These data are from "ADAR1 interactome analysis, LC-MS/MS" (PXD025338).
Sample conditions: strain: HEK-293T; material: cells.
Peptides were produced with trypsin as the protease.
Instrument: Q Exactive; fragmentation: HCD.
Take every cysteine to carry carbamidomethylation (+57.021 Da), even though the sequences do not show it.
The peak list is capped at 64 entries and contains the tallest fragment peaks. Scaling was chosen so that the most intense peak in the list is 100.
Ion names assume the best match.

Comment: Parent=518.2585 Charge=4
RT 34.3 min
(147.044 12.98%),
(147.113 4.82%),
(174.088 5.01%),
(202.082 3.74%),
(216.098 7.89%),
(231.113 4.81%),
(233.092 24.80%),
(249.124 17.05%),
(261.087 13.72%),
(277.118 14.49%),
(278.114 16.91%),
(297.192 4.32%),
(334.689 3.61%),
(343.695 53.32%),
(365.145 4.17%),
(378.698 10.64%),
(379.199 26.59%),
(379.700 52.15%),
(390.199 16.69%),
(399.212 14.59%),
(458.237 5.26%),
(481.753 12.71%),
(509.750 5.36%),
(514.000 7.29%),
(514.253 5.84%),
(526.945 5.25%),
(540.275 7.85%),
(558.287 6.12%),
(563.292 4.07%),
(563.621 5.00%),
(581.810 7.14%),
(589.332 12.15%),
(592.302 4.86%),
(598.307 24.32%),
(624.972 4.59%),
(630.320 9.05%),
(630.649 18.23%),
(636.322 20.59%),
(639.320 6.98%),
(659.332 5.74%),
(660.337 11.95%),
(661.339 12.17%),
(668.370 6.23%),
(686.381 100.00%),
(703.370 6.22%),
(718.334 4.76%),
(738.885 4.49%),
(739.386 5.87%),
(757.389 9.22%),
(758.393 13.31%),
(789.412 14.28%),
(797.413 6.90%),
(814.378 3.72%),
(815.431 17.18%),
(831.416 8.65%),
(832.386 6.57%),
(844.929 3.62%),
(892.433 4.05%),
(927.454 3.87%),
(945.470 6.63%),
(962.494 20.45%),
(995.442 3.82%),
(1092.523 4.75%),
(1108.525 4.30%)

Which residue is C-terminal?
Lysine [K].

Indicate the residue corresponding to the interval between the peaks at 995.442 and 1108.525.
With a residue mass of 113.084, leucine or isoleucine (L/I) matches the gap of 113.083.

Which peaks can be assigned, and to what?
147.113: y1+, 174.088: internal NS-CO, 202.082: internal NS, 216.098: internal SQ, 249.124: internal FE-CO, 261.087: b2-NH3+, 277.118: internal FE, 278.114: b2+, 297.192: internal PAK, 334.689: y7-H2O++, 343.695: y7++, 365.145: b3+, 390.199: y4+, 399.212: y8-H2O++, 481.753: y9++, 514.000: prec-NH3++++, 514.253: prec-NH3++++ isotope, 540.275: internal PAKGGE, 581.810: y11++, 589.332: y6+, 598.307: y17+++, 630.320: y12-H2O++, 636.322: y18+++, 639.320: y12++, 668.370: y7-H2O+, 686.381: y7+, 703.370: y13++, 738.885: y14++, 739.386: y14++ isotope, 789.412: y15++, 797.413: y8-H2O+, 815.431: y8+, 844.929: y16-NH3++, 945.470: y9-NH3+, 962.494: y9+, 995.442: b9+, 1108.525: b10+

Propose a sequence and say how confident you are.
YNSQTAKDSIFEPAKGGEK
Confidence: 99%
Alternatives: nothing close

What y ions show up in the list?
y1, y4, y6, y7, y8, y9, y11, y12, y13, y14, y15, y17 and y18.

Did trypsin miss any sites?
2, after K7 and K15.